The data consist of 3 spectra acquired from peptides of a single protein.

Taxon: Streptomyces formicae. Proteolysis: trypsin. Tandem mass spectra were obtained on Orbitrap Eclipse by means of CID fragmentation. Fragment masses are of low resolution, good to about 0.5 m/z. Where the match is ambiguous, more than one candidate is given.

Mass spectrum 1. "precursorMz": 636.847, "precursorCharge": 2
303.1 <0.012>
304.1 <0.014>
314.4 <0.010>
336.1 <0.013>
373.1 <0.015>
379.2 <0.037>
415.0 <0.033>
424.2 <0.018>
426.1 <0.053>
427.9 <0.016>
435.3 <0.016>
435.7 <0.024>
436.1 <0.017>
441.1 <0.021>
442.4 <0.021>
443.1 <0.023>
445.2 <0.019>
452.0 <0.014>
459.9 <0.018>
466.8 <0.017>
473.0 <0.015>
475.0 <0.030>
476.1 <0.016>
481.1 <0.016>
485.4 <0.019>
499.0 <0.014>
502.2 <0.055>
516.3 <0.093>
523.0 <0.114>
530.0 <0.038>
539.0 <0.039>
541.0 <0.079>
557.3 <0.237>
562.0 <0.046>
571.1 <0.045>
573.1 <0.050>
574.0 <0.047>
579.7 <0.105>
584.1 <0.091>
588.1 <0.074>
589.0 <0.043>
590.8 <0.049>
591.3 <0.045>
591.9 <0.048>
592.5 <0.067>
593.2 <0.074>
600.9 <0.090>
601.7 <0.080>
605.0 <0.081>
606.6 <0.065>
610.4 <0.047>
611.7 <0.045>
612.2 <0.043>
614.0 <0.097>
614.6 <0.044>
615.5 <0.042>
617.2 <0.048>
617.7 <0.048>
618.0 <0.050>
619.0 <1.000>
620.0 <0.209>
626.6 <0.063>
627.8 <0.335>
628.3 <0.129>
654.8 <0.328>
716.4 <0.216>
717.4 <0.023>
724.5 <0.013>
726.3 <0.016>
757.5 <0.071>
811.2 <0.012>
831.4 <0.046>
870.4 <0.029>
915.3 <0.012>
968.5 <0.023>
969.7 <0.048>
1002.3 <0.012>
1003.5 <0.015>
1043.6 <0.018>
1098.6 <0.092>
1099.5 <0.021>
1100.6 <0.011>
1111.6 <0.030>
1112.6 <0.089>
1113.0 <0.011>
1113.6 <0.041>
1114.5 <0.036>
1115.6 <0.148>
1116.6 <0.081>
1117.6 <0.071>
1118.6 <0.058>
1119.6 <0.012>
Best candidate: (+304.21)-HDAELVER
Chance of being right: 99%
Assigned peaks: y4 = 516.3, b2 = 557.3, b3-H2O = 610.4, parent-H2O²⁺ = 627.8, b3 = 628.3, y6 = 716.4, y6 M+1 = 717.4, b4 = 757.5, y7 = 831.4, b5 = 870.4, b6 = 969.7, b7 = 1098.6, b7 M+1 = 1099.5

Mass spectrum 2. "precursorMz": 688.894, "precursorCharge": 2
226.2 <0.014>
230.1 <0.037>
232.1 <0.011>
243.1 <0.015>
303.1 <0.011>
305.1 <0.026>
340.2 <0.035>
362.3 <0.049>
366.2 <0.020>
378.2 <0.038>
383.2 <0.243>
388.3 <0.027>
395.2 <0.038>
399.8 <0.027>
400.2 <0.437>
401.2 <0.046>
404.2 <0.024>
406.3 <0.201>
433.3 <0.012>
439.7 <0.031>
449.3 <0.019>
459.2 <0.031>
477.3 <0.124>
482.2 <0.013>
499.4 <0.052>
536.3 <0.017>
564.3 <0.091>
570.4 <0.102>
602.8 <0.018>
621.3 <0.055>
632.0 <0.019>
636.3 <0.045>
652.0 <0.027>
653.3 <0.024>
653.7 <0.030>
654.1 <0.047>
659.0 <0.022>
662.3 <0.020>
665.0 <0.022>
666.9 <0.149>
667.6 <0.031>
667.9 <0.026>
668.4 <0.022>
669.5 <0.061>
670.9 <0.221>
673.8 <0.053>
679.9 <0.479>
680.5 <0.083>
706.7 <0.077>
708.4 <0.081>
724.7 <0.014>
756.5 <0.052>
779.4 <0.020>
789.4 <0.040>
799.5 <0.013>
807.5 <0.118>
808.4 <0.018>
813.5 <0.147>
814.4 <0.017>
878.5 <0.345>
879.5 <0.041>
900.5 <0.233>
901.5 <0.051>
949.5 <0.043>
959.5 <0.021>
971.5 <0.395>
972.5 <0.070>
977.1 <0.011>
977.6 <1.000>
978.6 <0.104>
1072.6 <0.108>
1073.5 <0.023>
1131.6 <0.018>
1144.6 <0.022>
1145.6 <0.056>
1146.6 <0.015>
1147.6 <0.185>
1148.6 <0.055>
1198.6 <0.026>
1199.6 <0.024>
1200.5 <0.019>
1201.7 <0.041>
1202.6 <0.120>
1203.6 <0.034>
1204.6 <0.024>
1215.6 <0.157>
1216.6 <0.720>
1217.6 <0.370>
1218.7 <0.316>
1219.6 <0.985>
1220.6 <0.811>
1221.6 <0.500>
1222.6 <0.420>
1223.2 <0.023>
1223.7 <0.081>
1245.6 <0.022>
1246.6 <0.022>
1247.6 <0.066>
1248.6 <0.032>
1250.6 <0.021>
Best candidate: (+304.21)-TASGSVAVPGAR
Chance of being right: 99%
Assigned peaks: a1 = 378.2, y4-NH3 = 383.2, y4 = 400.2, y4 M+1 = 401.2, b1 = 406.3, a2 = 449.3, b2-H2O = 459.2, b2 = 477.3, y5 = 499.4, a3 = 536.3, b3 = 564.3, y6 = 570.4, b4 = 621.3, y7 = 669.5, parent-H2O²⁺ = 679.9, b5 = 708.4, y8 = 756.5, b6-H2O = 789.4, b6 = 807.5, b6 M+1 = 808.4, y9 = 813.5, y9 M+1 = 814.4, b7 = 878.5, b7 M+1 = 879.5, y10 = 900.5, y10 M+1 = 901.5, y11 = 971.5, y11 M+1 = 972.5, b8 = 977.6, b8 M+1 = 978.6, b11 = 1202.6, b11 M+1 = 1203.6

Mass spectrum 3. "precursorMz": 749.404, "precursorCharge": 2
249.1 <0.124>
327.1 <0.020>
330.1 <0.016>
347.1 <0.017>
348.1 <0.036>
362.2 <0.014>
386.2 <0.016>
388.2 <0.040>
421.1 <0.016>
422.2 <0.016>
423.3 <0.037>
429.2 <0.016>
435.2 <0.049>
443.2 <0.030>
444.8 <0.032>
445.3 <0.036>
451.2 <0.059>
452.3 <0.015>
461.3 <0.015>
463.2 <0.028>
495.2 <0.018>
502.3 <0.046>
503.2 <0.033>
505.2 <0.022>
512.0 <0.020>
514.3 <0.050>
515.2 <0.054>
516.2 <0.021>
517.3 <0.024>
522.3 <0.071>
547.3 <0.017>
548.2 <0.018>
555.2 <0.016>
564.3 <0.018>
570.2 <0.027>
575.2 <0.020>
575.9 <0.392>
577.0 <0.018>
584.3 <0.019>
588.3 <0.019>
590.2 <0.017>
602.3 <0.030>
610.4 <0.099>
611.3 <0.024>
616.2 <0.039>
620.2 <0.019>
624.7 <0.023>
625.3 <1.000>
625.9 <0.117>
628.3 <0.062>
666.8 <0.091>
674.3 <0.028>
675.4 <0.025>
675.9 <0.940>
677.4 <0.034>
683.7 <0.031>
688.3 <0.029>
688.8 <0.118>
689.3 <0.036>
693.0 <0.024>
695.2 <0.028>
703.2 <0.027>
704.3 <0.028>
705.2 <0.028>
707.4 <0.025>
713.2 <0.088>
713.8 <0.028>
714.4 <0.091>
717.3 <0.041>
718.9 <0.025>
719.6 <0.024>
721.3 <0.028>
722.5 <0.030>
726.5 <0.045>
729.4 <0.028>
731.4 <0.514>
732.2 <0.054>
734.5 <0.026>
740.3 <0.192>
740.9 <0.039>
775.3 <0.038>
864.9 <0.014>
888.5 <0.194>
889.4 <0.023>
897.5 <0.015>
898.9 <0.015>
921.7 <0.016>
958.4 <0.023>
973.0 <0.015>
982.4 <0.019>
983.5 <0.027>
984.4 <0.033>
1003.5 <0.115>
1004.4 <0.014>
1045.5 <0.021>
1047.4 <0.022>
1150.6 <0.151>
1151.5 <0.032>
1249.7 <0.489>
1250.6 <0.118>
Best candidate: (+304.21)-VEELIDFVTE
Chance of being right: 99%
Assigned peaks: y2 = 249.1, y3 = 348.1, y4 = 495.2, b2-H2O = 515.2, b2-H2O M+1 = 516.2, y5 = 610.4, y5 M+1 = 611.3, parent-H2O²⁺ = 740.3, b5 = 888.5, b5 M+1 = 889.4, b6 = 1003.5, b6 M+1 = 1004.4, b7 = 1150.6, b7 M+1 = 1151.5, b8 = 1249.7, b8 M+1 = 1250.6

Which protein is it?
DUF3097 domain-containing protein (KY5_2672, A0A291Q7C9).

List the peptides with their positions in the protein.
TASGSVAVPGAR (97-108), HDAELVER (123-130), VEELIDFVTE (264-273).

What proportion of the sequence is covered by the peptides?
The peptides include 30 of the 273 residues of the protein (11%).